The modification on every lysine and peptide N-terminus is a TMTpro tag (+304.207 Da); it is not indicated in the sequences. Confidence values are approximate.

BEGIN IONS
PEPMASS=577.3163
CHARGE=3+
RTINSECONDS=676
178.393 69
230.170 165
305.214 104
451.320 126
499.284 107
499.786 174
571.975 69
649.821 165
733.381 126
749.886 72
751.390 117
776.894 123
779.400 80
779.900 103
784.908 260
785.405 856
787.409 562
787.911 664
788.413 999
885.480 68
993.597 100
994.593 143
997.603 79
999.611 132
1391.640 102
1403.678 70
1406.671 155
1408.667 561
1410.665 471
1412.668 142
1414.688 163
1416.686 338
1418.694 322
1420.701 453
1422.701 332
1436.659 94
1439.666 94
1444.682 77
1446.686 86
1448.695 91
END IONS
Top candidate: unidentified
Observed mass: 1728.927 Da

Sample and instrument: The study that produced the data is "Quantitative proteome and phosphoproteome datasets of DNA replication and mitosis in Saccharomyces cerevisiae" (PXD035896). Taxonomy: Saccharomyces cerevisiae. Sample details: strain: W303; material: cells; genotype: wild type; medium: YEPD (yeast extract, peptone, glucose); method: TMT isobaric labelling. The peptides result from digestion with trypsin. Peptides were fragmented with HCD.